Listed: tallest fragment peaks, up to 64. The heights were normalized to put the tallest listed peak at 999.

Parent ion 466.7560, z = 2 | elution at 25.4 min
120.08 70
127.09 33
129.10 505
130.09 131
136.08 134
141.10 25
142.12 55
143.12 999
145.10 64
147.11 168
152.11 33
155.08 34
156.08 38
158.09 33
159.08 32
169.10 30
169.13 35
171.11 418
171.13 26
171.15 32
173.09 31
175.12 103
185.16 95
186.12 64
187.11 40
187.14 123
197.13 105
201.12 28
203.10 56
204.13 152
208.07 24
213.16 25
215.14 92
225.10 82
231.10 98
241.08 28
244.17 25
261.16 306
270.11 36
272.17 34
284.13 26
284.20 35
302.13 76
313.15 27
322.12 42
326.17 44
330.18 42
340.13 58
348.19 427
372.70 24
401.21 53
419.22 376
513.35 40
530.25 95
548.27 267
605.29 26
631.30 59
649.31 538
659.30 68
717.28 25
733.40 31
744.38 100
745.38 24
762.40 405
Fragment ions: {"y1 +K": 147.11, "y2 +G": 204.13, "y3 +G": 261.16, "y4 +S": 348.19, "y5 +A": 419.22, "y6 +E": 548.27, "y7 +T": 649.31, "y8 +L": 762.40, "b2 +AV": 171.11, "b3 +L": 284.20, "y1-H2O": 129.10, "y1-NH3": 130.09, "y2-H2O": 186.12, "y2-NH3": 187.11, "y4-H2O": 330.18, "y5-H2O": 401.21, "y6-H2O": 530.25, "y7-H2O": 631.30, "y8-H2O": 744.38, "y8-NH3": 745.38, "y8-H2O²⁺": 372.70, "a2": 143.12, "AS internal": 159.08, "VL-CO internal": 185.16, "LT-CO internal": 187.14, "LT-H2O internal": 197.13, "TE-CO internal": 203.10, "VL internal": 213.16, "LT internal": 215.14, "TE internal": 231.10, "TEA internal": 302.13}
Best hit: AVLTEASGGK, near certain, 99%
Modifications: none
Chemical formula: C39H69N11O15
Calculated mass: 931.4975 Da
Intensity explained: 81%
Bonds covered: 8 of 9
Precursor neutral mass: 931.497 Da
Residues the ladder does not order: A1-V2

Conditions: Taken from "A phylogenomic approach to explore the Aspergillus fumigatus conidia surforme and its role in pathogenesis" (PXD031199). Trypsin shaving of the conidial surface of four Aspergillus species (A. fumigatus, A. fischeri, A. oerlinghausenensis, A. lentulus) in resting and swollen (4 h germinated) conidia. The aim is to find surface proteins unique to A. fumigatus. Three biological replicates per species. Experimental condition: material: conidial surface peptides (trypsin shaving); medium: potato dextrose agar. Digestion protease: trypsin. MS used: Q Exactive HF.